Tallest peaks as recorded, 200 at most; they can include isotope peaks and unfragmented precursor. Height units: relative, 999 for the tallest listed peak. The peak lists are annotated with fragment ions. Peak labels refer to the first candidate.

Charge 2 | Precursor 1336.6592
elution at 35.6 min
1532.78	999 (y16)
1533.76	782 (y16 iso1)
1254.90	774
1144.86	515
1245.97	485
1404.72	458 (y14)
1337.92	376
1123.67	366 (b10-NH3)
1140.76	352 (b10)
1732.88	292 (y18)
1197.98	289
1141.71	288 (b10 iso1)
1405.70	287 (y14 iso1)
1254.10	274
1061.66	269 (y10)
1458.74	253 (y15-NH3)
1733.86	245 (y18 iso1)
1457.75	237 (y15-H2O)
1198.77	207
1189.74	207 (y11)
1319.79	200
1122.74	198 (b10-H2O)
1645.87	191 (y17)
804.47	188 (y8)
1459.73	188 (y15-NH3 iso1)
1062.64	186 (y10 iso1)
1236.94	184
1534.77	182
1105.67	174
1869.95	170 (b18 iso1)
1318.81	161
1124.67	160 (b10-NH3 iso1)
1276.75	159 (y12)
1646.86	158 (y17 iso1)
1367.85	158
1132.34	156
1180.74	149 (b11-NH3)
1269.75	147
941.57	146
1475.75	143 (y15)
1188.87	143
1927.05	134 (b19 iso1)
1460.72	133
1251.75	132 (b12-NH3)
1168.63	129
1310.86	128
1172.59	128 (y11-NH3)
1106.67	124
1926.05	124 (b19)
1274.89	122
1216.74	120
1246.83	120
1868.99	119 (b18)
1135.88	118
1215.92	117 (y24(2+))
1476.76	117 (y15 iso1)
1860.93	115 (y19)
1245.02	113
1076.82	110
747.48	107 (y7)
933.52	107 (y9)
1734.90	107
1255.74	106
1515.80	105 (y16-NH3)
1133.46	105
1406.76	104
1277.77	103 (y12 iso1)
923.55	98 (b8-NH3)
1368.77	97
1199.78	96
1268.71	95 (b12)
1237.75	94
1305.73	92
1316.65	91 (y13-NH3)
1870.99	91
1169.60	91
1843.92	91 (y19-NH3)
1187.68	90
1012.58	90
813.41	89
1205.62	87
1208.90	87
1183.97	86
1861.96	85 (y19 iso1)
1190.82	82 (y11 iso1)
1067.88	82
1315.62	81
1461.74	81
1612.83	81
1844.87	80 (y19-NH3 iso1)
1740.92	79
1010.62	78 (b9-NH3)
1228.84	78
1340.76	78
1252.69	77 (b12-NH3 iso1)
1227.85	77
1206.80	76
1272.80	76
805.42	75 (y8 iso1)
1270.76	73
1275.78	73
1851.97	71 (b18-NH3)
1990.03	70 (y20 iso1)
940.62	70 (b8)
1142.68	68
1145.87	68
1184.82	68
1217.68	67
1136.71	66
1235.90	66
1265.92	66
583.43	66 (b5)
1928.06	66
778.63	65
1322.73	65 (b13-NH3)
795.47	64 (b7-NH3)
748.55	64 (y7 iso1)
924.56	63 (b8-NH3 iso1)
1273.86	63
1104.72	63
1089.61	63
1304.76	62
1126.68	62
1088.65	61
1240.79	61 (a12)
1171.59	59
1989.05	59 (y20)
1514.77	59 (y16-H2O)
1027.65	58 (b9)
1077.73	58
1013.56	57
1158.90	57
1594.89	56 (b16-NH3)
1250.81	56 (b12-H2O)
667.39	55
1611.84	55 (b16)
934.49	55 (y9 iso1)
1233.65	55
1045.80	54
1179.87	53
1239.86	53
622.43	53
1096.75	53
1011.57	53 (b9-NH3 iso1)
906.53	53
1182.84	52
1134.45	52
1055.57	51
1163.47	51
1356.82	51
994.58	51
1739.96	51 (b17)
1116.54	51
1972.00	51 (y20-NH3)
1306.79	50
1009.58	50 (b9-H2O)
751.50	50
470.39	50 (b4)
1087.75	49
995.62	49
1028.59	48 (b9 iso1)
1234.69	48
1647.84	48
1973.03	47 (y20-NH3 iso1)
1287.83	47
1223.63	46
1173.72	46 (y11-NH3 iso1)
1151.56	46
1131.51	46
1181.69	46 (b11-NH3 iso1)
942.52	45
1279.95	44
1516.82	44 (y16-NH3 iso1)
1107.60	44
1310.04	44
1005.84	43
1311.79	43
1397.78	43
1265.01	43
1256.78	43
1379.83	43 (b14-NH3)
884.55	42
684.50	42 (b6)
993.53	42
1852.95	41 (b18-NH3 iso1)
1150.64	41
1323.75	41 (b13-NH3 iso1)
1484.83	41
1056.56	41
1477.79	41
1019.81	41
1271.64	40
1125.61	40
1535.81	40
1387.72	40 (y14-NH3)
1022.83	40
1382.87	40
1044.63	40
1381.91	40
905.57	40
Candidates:
* NQNLLTQQSIGAAGSQKEGPEGANLF	very high, 99%
Modified residues: none | Formula: C113H182N34O41 | Precursor mass error: -6.1 ppm | Explained intensity: 48% | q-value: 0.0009 | Source protein: CUGBP Elav-like family member 1 (CELF1, Q92879) | Taxon: Homo sapiens | Observed mass: 2671.304 Da | Residues whose order the peaks leave open: N1-Q2, N3-L4, A13-G14, P20-F26

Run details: Origin (species): Homo sapiens. Recorded for this sample: strain: MCF-10A; material: cells, GFP-CELF1 immunoprecipitate gel band; genotype: overexpression of GFP-tagged wild-type CELF1; extract: chymotrypsin digest. Proteins were cut into peptides with chymotrypsin. MS2 spectra: CID, acquired on Orbitrap Fusion Lumos. Fragment masses are of low resolution, good to about 0.5 m/z.